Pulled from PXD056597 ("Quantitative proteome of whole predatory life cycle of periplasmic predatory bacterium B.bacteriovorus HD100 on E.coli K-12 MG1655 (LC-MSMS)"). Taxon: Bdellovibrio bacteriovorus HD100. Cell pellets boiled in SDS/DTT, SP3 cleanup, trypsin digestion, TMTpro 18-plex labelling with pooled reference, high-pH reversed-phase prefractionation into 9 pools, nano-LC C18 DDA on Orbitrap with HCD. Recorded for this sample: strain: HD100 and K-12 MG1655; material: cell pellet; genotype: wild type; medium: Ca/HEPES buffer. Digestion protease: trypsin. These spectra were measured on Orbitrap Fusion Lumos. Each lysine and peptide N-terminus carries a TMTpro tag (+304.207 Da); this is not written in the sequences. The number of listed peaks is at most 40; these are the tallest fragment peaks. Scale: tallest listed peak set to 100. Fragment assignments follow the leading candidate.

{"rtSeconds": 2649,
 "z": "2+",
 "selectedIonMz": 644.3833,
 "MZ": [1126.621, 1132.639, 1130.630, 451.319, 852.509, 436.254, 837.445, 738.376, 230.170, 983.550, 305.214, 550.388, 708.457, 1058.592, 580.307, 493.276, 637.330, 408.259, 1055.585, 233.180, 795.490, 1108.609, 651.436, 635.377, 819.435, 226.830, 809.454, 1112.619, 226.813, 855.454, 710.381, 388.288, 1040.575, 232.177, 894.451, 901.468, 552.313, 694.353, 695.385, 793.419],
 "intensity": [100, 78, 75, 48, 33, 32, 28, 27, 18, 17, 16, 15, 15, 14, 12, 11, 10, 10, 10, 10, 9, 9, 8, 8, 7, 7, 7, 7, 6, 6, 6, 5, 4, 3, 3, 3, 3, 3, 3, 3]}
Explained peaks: 451.319 = y1 +K, 550.388 = y2 +V, 651.436 = y3 +T, 708.457 = y4 +G, 795.490 = y5 +S, 852.509 = y6 +G, 436.254 = b1 +M, 493.276 = b2 +G, 580.307 = b3 +S, 637.330 = b4 +G, 738.376 = b5 +T, 837.445 = b6 +V, 819.435 = b6-H2O, 408.259 = a1, 552.313 = a3, 710.381 = a5, 809.454 = a6, 635.377 = precursor-H2O^2, 305.214 = tag ion
Leading candidate: MGSGTVK, probability 99%
Modifications: only the fixed ones | Formula: C43[13C]14H100N10[15N]4O16S | Theoretical neutral mass: 1286.7514 Da | Error: +0.5 ppm | Explained intensity: 44% | Bond coverage: 6 of 6 | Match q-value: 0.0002 | Protein match: Putative membrane protein (yvqG, Q6MHB4) | Protein positions: 169-175 | Protein's organism: Bdellovibrio bacteriovorus | Precursor neutral mass: 1286.752 Da